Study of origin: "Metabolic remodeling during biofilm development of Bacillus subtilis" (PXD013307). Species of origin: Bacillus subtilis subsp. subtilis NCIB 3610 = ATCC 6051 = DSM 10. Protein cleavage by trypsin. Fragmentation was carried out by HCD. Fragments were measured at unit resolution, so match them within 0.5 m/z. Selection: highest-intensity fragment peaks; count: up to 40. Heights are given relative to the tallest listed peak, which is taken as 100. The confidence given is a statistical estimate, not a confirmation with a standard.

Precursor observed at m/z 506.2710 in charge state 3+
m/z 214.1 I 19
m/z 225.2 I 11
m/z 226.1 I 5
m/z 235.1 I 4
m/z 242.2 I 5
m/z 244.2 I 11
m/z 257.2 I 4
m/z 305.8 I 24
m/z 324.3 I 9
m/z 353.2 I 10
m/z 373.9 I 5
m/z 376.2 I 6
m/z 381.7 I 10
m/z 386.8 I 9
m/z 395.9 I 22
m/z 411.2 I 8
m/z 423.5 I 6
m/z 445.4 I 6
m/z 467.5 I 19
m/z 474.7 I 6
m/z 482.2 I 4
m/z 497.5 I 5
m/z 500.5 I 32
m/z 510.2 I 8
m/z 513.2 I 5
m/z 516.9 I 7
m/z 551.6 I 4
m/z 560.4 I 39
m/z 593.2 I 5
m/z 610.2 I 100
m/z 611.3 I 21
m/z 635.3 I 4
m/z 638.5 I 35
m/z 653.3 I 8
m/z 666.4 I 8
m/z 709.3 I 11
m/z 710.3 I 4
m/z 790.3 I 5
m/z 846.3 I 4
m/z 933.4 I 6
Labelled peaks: 376.2 is y3+ | 513.2 is y4+ | 257.2 is y4++ | 610.2 is y5+ | 709.3 is y6+ | 846.3 is y7+ | 423.5 is y7++ | 933.4 is y8+ | 467.5 is y8++ | 516.9 is y9++ | 560.4 is y10++ | 373.9 is y10+++ | 638.5 is y12++ | 242.2 is b2+ | 593.2 is y5-NH3+ | 225.2 is b2-NH3+ | 653.3 is b7-H2O+ | 790.3 is b8-H2O+ | 395.9 is b8-H2O++ | 214.1 is a2+ | 500.5 is precursor-H2O+++ | 611.3 is y5+ iso1 | 710.3 is y6+ iso1
Putative peptide: QIGVSVSHVPHSNR (secure)
Calculated mass: 1515.7906 Da | Precursor mass error: +0.4 ppm | Matched intensity: 74% | Stretches of unproven order: Q1-I2, G3-V4, S12-R14